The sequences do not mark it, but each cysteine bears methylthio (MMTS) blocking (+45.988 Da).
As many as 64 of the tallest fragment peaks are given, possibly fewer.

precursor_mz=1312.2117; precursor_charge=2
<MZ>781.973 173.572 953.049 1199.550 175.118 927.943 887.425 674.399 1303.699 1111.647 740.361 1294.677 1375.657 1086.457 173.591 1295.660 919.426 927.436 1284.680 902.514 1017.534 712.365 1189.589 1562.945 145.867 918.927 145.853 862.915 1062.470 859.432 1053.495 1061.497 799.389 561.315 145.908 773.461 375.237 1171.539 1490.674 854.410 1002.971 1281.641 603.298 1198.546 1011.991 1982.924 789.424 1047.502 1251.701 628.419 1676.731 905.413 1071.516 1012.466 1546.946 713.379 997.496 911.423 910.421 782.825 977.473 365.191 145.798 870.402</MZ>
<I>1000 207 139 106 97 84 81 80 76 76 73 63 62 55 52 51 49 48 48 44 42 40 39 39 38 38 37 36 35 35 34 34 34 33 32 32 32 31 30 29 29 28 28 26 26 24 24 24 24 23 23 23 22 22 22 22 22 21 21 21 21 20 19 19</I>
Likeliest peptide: INVYNDLNDPVVRPLGSENLLLR
Probability correct: 0.60
Interpreted peaks:
y1: 175.12
y5: 628.42
y14-NH3 2+: 773.46
y14 2+: 781.97
y17 2+: 953.05
b9: 1061.50
y10: 1111.65
p-NH3 2+: 1303.70
y14: 1562.95

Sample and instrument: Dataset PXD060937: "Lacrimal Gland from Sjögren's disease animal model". Sample source (organism): Mus musculus. Proteolysis: trypsin. Mass spectrometer: Orbitrap Fusion ETD. Fragmentation method: HCD.